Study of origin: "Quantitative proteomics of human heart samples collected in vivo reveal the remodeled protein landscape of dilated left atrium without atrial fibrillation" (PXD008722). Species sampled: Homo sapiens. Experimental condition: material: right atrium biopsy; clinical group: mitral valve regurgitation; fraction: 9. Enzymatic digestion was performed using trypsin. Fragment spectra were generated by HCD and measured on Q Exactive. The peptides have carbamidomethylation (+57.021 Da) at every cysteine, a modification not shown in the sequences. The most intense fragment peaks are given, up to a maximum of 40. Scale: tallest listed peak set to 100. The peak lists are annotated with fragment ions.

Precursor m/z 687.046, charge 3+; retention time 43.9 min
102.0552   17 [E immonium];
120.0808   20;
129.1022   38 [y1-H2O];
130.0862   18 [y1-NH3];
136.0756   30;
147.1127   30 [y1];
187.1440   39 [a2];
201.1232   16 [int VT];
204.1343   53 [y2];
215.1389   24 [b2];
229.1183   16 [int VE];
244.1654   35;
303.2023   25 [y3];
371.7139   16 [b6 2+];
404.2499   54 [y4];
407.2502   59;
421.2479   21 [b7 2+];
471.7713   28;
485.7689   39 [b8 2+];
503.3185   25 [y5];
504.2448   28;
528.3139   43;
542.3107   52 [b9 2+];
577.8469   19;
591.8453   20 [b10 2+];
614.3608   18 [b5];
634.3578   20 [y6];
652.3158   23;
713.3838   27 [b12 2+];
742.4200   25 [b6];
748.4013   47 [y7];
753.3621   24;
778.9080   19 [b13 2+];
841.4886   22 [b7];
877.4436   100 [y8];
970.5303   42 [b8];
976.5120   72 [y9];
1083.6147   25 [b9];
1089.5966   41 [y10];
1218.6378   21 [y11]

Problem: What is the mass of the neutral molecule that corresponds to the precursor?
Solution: 2058.116 Da; that is (m/z − 1.00728) times 3.

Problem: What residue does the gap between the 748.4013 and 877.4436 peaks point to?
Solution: Difference 129.0423, in line with glutamate (E) (residue mass 129.0426).

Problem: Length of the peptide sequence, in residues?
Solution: Residues: 18.

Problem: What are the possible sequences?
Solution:
1. TLRKDQVELVENMVTVGK - confident

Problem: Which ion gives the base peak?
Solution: Ion y8 is the peak at m/z 877.4436: the last 8 residues (ENMVTVGK), charge 1+.

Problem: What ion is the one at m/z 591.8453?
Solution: Ion: b10 2+. m/z: 591.8453. Corresponds to the first 10 residues (TLRKDQVELV), charge 2+.

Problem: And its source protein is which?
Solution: Adenosine 5'-monophosphoramidase HINT3 (HINT3, Q9NQE9), residues 98 to 115.